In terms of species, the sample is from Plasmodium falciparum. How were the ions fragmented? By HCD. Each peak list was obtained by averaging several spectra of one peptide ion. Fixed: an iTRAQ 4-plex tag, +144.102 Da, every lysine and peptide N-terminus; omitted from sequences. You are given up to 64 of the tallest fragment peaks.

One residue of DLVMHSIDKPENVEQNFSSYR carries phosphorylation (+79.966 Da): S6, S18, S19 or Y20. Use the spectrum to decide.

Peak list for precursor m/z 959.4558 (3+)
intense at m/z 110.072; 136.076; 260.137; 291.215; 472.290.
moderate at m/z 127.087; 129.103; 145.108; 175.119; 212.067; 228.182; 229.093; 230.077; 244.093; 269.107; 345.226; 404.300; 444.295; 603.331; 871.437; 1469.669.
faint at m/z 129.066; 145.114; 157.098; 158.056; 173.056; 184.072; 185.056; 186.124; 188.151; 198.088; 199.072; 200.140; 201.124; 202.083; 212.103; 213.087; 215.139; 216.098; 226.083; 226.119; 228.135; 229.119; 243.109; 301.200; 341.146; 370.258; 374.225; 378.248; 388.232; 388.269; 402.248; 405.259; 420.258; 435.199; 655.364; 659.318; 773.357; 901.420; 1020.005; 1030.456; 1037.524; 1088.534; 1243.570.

The fragment evidence, y13^2 at 871.437, y7 at 901.420 and y12 at 1469.669, agrees with S6 but not with S18. There is a fit between y13^2 at 871.437, y7 at 901.420 and y12 at 1469.669 and S6, and none between y13^2 at 871.437, y7 at 901.420 and y12 at 1469.669 and S19. S6 accounts for y13^2 at 871.437, y7 at 901.420 and y12 at 1469.669, which Y20 cannot do. Position of the modification: S6. Written out: DLVMHS[Phospho]IDKPENVEQNFSSYR.

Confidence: 0.99
Annotated peaks:
175.119,y1
659.318,y5
773.357,y6
901.420,y7
1030.456,y8
1243.570,y10
1469.669,y12
871.437,y13^2
260.137,b1
472.290,b3
603.331,b4
1020.005,y16-98^2
1088.534,y17-98^2
1037.524,b8-98
655.364,b9-98^2
345.226,a2
444.295,a3
201.124,ID-28 internal
216.098,EN-28 internal
226.083,EN-18 internal
229.119,ID internal
243.109,QN internal
244.093,EN internal
269.107,MH internal
341.146,PEN internal
370.258,KP internal
388.232,DK internal
110.072,Imm-H
136.076,Imm-Y
145.108,whole tag